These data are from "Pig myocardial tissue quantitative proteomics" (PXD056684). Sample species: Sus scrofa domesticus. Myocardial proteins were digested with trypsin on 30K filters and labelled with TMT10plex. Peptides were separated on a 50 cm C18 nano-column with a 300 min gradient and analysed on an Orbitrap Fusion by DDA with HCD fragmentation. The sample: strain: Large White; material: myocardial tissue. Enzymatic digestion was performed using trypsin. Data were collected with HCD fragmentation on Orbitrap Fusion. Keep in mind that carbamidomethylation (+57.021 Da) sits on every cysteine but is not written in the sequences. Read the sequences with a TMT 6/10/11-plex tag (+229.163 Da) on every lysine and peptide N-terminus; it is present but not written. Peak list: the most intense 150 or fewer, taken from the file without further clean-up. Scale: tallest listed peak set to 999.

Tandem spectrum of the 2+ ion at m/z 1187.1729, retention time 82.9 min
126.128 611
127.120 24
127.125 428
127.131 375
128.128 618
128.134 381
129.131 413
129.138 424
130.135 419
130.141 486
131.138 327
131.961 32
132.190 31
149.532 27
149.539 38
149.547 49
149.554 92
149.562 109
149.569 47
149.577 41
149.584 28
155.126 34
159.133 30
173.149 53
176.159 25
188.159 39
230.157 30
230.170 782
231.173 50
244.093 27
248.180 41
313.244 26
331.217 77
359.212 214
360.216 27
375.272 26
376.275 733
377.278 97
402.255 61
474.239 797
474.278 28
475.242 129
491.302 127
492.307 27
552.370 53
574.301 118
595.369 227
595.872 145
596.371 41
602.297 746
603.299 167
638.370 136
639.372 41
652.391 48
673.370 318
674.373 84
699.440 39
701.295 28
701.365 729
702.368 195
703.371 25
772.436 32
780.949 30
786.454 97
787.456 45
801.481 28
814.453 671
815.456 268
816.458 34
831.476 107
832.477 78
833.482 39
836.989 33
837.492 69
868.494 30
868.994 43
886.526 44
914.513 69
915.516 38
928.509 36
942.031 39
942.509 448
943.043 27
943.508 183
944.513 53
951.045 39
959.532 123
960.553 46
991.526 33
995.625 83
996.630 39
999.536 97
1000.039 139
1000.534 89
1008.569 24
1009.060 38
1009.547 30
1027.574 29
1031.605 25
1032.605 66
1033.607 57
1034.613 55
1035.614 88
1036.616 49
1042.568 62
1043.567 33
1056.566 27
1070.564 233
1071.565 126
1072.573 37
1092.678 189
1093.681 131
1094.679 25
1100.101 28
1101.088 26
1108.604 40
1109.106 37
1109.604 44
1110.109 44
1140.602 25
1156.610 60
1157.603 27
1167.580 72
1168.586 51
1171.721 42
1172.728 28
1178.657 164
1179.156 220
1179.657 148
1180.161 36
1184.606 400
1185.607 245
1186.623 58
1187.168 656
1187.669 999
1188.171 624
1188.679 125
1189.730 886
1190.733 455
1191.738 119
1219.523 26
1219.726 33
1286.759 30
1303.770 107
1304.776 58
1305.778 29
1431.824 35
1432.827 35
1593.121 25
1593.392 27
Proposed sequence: EDQVLQQNPPKFDK 99%
PTMs: only the fixed ones
Chemical formula: C98[13C]12H176N23[15N]3O31
Explained intensity: 87%
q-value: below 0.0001
Precursor neutral mass: 2372.331 Da
Fragment assignments: 126.128 [reporter ion], 127.120 [reporter ion], 127.125 [reporter ion], 127.131 [reporter ion], 128.128 [reporter ion], 128.134 [reporter ion], 129.131 [reporter ion], 129.138 [reporter ion], 130.135 [reporter ion], 130.141 [reporter ion], 131.138 [reporter ion], 230.170 [whole tag], 231.173 [whole tag iso1], 244.093 [internal DQ], 331.217 [a1], 359.212 [b1], 360.216 [b1 iso1], 376.275 [y1], 377.278 [y1 iso1], 474.239 [b2], 474.278 [y2-NH3], 475.242 [b2 iso1], 491.302 [y2], 492.307 [y2 iso1], 552.370 [internal PPK], 574.301 [a3], 602.297 [b3], 603.299 [b3 iso1], 638.370 [y3], 639.372 [y3 iso1], 652.391 [y7^2+], 673.370 [a4], 674.373 [a4 iso1], 699.440 [internal PPKF], 701.365 [b4], 702.368 [b4 iso1], 703.371 [b4 iso2], 786.454 [a5], 787.456 [a5 iso1], 814.453 [b5], 815.456 [b5 iso1], 816.458 [b5 iso2], 836.989 [y10^2+], 868.494 [b11^2+], 868.994 [b11^2+ iso1], 886.526 [y11^2+], 914.513 [a6], 915.516 [a6 iso1], 942.031 [b12^2+], 942.509 [b6], 943.508 [b6 iso1], 944.513 [b6 iso2], 995.625 [y4], 996.630 [y4 iso1], 999.536 [b13^2+], 1000.039 [b13^2+ iso1], 1000.534 [b13^2+ iso2], 1042.568 [a7], 1043.567 [a7 iso1], 1070.564 [b7], 1071.565 [b7 iso1], 1072.573 [b7 iso2], 1092.678 [y5], 1093.681 [y5 iso1], 1094.679 [y5 iso2], 1156.610 [a8], 1157.603 [a8 iso1], 1167.580 [b8-NH3], 1168.586 [b8-NH3 iso1], 1171.721 [y6-H2O], 1172.728 [y6-H2O iso1], 1178.657 [p-NH3^2+], 1179.156 [p-NH3^2+ iso1], 1179.657 [p-NH3^2+ iso2], 1180.161 [p-NH3^2+ iso3], 1184.606 [b8], 1185.607 [b8 iso1], 1187.168 [p^2+], 1187.669 [p^2+ iso1], 1188.171 [p^2+ iso2], 1188.679 [p^2+ iso3], 1189.730 [y6], 1190.733 [y6 iso1], 1191.738 [y6 iso2], 1286.759 [y7-NH3], 1303.770 [y7], 1304.776 [y7 iso1], 1305.778 [y7 iso2], 1431.824 [y8], 1432.827 [y8 iso1]